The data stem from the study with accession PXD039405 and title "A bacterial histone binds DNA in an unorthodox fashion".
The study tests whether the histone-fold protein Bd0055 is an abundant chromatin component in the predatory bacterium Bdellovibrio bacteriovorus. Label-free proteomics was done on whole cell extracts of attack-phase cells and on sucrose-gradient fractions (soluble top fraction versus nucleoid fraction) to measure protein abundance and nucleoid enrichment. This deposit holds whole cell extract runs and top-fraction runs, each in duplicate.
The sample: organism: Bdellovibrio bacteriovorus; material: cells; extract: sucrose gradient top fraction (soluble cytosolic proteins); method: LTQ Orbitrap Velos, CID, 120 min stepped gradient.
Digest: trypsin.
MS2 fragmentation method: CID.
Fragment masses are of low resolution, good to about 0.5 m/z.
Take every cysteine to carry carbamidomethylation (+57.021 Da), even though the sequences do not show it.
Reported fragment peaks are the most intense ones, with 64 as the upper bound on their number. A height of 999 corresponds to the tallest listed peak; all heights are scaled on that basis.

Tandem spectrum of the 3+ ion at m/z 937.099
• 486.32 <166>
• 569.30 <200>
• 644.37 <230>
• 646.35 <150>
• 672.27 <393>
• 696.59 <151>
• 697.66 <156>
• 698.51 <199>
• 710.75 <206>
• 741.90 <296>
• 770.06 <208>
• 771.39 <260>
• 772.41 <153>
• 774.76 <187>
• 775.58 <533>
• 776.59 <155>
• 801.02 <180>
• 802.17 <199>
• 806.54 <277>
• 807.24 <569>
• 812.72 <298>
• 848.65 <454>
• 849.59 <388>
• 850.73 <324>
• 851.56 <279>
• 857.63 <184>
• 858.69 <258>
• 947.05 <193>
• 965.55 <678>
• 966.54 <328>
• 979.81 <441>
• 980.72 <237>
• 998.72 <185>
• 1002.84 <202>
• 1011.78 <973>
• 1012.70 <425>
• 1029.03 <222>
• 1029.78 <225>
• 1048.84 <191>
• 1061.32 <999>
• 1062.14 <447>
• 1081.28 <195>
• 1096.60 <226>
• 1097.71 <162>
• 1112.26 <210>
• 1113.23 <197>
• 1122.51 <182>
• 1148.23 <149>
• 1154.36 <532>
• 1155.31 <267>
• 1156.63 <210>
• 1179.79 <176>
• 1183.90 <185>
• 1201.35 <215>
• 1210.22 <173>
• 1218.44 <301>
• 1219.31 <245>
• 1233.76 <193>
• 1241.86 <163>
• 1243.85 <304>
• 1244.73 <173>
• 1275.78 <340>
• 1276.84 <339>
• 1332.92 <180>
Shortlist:
1. QMDQWVELNRHEM[Oxidation]MPAVEASTYK | 0.55
2. QMDQWVELNRHEMM[Oxidation]PAVEASTYK | 0.40
Localization is not certain.
Protein: Uncharacterized protein (B9G79_08850, A0A1Z3NDB6); Residues: 65-87; Taxon: Bdellovibrio bacteriovorus; Measured neutral mass: 2808.275 Da
Marked peaks (first sequence):
y5: 569.30
y6: 698.51
y9: 965.55
y10: 1096.60
y16^2: 947.05
y17^2: 1011.78
y18^2: 1061.32
y19^2: 1154.36
y20^2: 1218.44
y20^3: 812.72
y21^2: 1275.78
b13^2: 857.63
b19^2: 1156.63
b6-NH3 or b19^3: 771.39
y9 M+1: 966.54
y10 M+1: 1097.71